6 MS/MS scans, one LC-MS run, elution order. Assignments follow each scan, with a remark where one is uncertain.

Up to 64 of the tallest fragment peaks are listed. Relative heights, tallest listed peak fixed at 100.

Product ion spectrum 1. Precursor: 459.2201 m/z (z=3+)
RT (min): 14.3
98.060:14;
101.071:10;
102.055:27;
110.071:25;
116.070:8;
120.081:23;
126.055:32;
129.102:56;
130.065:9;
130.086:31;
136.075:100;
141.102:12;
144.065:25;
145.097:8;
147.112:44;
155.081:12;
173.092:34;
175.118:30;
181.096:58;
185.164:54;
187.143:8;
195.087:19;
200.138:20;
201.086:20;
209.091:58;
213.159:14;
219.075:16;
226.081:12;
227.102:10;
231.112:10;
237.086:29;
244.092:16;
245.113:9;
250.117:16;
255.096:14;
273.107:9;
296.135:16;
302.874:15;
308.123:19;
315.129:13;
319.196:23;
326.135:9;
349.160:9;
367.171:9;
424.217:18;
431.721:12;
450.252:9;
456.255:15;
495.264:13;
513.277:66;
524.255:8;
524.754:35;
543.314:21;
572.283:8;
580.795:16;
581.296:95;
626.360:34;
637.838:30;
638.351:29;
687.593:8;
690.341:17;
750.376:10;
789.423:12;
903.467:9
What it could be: {"[Acetyl]-ETAENYLGHTAK": 0.80, "none of these": 0.20}
Peak labels: 136.075: imm. Y; 513.277: y(5); 129.102: y(1)-H2O; 147.112: y(1); 626.360: y(6); 130.086: y(1)-NH3; 102.055: imm. E; 144.065: a(1); 110.071: imm. H; 319.196: y(3); 200.138: y(2)-H2O; 296.135: internal GHT; 456.255: y(4); 255.096: b(2)-H2O; 495.264: y(5)-H2O; 315.129: internal AEN; 789.423: y(7); 367.171: internal GHTA; 245.113: a(2); 326.135: b(3)-H2O; 903.467: y(8); 273.107: b(2)

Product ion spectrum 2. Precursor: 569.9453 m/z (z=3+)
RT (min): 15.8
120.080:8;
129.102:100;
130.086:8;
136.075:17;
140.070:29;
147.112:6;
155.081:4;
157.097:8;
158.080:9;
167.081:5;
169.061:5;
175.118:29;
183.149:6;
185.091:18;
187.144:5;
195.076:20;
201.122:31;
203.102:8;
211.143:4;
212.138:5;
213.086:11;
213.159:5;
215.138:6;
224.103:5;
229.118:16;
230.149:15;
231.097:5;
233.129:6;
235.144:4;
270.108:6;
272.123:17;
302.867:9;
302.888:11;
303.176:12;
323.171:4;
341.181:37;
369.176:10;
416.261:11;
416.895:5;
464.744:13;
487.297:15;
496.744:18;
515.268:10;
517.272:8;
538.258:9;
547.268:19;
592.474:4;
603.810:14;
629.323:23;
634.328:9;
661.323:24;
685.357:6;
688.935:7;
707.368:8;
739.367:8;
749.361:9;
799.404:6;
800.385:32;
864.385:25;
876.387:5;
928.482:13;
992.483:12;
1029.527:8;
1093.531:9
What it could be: {"ETGVDLTKDN[Deamidated]M[Oxidation]ALQR": 0.99}
PTMs: deamidation on N10 and oxidation on M11
Elemental formula: C69H118N20O28S
Calculated monoisotopic mass: 1706.8145 Da
Matched intensity: 47%
Bond coverage: 12 of 14
Protein: Stress-70 protein, mitochondrial (Hspa9, P38647)
Location: 293-307
Peak labels: 800.385: y(7)-CH4SO; 175.118: y(1); 864.385: y(7); 661.323: y(11)++; 629.323: y(11)-CH4SO++; 547.268: y(9)++; 496.744: y(8)++; 272.123: internal GVD; 487.297: y(4); 603.810: y(10)++; 464.744: y(8)-CH4SO++; 928.482: y(8)-CH4SO; 303.176: y(2); 992.483: y(8); 213.086: b(2)-H2O; 416.261: y(3); 515.268: y(9)-CH4SO++; 369.176: b(4)-H2O; 538.258: y(9)-H2O++; 634.328: y(5); 1093.531: y(9); 749.361: y(6); 203.102: a(2); 707.368: y(13)-CH4SO++; 1029.527: y(9)-CH4SO; 739.367: y(13)++; 270.108: b(3)-H2O; 685.357: y(6)-CH4SO; 231.097: b(2)

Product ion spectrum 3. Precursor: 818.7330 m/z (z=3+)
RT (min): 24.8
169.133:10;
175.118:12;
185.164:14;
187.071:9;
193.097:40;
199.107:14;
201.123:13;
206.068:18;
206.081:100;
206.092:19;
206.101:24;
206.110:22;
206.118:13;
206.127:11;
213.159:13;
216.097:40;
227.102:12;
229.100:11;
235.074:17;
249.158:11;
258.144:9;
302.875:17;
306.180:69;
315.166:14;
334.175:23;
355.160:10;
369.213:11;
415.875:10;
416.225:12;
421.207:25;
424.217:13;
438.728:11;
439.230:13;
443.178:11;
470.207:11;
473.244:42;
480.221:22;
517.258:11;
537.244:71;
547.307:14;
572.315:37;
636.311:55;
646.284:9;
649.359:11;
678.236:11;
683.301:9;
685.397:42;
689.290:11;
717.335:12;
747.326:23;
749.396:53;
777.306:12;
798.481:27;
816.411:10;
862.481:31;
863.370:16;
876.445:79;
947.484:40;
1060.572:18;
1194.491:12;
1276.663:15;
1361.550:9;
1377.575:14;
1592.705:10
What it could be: {"AM[Dioxidation]QDAEVSKSDIGEVILVGGM[Oxidation]TR": 0.85, "none of these": 0.15}
PTMs: dioxidation on M2 and oxidation on M21
Elemental formula: C100H172N28O39S2
Calculated monoisotopic mass: 2453.1778 Da
Matched intensity: 35%
Bond coverage: 11 of 22
Protein: Stress-70 protein, mitochondrial (Hspa9, P38647)
Location: 369-391
Peak labels: 537.244: y(5); 636.311: y(6); 749.396: y(7); 685.397: y(7)-CH4SO; 473.244: y(5)-CH4SO; 572.315: y(6)-CH4SO; 862.481: y(8); 798.481: y(8)-CH4SO; 747.326: b(14)++; 480.221: y(4); 235.074: b(2); 1194.491: b(11); 175.118: y(1); 416.225: y(4)-CH4SO; 777.306: b(7); 678.236: b(6); 1592.705: b(15)

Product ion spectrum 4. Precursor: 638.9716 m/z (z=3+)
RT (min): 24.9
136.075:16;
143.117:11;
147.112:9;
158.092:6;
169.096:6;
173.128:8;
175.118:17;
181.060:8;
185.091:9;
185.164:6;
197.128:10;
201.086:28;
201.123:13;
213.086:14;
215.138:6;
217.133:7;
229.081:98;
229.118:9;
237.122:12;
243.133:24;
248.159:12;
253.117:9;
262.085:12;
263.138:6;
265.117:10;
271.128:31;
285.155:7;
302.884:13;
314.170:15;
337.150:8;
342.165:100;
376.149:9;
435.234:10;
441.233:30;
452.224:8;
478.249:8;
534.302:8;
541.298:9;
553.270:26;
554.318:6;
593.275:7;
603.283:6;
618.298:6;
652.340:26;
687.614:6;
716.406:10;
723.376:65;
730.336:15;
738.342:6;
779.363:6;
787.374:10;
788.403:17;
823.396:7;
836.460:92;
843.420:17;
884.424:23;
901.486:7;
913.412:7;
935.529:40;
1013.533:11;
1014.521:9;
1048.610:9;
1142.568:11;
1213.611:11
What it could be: {"[Acetyl]-VEAVNM[Oxidation]AEGIIHDTETK": 0.90}
PTMs: acetylation on the N-terminus and oxidation on M6
Elemental formula: C80H131N21O31S
Calculated monoisotopic mass: 1913.9041 Da
Matched intensity: 30%
Bond coverage: 12 of 16
Protein: Stress-70 protein, mitochondrial (Hspa9, P38647)
Location: 579-595
Peak labels: 342.165: b(3); 271.128: b(2); 441.233: b(4); 243.133: a(2); 843.420: y(7); 730.336: y(6); 314.170: a(3); 248.159: y(2); 1213.611: y(11); 1013.533: y(9); 1142.568: y(10); 787.374: y(14)++; 147.112: y(1); 253.117: b(2)-H2O; 478.249: y(4); 593.275: y(5); 285.155: internal AVN

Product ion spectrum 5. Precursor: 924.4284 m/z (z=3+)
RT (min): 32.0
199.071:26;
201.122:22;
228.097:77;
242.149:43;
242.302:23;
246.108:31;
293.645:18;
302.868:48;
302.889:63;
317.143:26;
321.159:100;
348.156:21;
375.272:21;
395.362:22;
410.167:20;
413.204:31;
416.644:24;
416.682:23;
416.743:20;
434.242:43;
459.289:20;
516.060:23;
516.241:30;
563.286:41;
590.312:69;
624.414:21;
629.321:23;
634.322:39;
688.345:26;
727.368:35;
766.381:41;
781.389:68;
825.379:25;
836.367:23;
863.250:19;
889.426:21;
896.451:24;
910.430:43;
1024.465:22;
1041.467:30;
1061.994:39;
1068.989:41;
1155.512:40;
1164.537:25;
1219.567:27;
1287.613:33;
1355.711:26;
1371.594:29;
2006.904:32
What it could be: {"SSAAQAIHPGYGFLSENMEFAELC[Propionamide]K": 0.75, "none of these": 0.25}
Peak labels: 321.159: y(2); 228.097: b(3)-H2O; 781.389: y(6); 434.242: y(3); 910.430: y(7); 563.286: y(4); 766.381: b(8); 1155.512: y(9); 634.322: y(5); 1287.613: b(13); 246.108: b(3); 516.241: b(6); 1041.467: y(8); 1371.594: y(11); 1219.567: y(21)-NH3++; 317.143: b(4); 629.321: b(7); 836.367: y(14)-NH3++; 201.122: internal LS; 348.156: internal EFA

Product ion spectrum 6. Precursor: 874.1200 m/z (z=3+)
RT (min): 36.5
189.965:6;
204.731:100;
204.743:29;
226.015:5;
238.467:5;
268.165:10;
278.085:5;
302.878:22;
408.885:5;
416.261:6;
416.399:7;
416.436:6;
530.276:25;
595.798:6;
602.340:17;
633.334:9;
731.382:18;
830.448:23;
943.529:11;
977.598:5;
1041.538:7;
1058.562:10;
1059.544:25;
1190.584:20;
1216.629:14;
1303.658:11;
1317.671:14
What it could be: {"[Delta:H(2)C(2)]-LQVEHPVTEMITGTDLVEWQLR": 0.85, "none of these": 0.15}
PTMs: an acetaldehyde adduct on the N-terminus
Calculated monoisotopic mass: 2619.3367 Da
Matched intensity: 54%
Bond coverage: 12 of 21
Protein: Methylcrotonoyl-CoA carboxylase subunit alpha, mitochondrial (Mccc1, Q99MR8)
Location: 336-357
Peak labels: 1059.544: b(9); 530.276: b(9)++; 830.448: y(6); 1190.584: b(10); 731.382: y(5); 602.340: y(4); 1317.671: y(11); 1216.629: y(10); 1303.658: b(11); 943.529: y(7); 268.165: b(2); 1058.562: y(8); 633.334: b(5); 1041.538: b(9)-H2O; 416.261: y(3); 595.798: b(10)++

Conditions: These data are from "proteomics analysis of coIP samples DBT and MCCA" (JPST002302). Sample from Mus musculus. Experimental condition: genotype: wild type; treatment: anti-MCCA antibody pull-down. Proteolysis: trypsin. Recorded with HCD fragmentation (instrument: Q Exactive).